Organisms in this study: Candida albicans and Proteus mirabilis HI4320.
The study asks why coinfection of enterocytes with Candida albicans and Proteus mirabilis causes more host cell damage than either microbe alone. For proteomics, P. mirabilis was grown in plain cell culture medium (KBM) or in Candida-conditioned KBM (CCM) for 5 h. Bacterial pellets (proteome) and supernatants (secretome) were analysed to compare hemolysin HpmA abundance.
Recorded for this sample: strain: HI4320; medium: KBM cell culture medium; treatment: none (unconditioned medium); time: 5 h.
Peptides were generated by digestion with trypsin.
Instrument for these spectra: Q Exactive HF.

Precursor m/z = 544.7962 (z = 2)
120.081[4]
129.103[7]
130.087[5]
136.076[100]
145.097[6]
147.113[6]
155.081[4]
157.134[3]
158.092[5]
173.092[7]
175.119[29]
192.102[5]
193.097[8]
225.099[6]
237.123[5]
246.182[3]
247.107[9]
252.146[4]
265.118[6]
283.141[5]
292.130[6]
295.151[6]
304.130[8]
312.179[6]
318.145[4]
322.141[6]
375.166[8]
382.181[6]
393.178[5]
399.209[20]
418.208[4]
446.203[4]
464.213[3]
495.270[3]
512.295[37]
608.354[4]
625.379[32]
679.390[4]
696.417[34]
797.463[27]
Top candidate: AGYTAIISHR [confident]
Mods: none; Theoretical neutral mass: 1087.5774 Da; Share of listed intensity explained: 87%; Cleavages seen: 7 of 9; Organism: Proteus mirabilis; Observed mass: 1087.578 Da; Stretches of unproven order: A1-Y3
Interpreted peaks:
120.081[4] (n/a)
129.103[7] (n/a)
130.087[5] (n/a)
136.076[100] (imm Y)
145.097[6] (int(TA-CO))
147.113[6] (n/a)
155.081[4] (int(TA-H2O))
157.134[3] (n/a)
158.092[5] (y1-NH3)
173.092[7] (int(TA))
175.119[29] (y1)
192.102[5] (n/a)
193.097[8] (n/a)
225.099[6] (int(SH))
237.123[5] (int(YT-CO))
246.182[3] (n/a)
247.107[9] (int(YT-H2O))
252.146[4] (n/a)
265.118[6] (int(YT))
283.141[5] (n/a)
292.130[6] (b3)
295.151[6] (y2-NH3)
304.130[8] (int(GYT-H2O))
312.179[6] (y2)
318.145[4] (n/a)
322.141[6] (int(GYT))
375.166[8] (b4-H2O)
382.181[6] (y3-NH3)
393.178[5] (b4)
399.209[20] (y3)
418.208[4] (n/a)
446.203[4] (b5-H2O)
464.213[3] (b5)
495.270[3] (y4-NH3)
512.295[37] (y4)
608.354[4] (y5-NH3)
625.379[32] (y5)
679.390[4] (y6-NH3)
696.417[34] (y6)
797.463[27] (y7)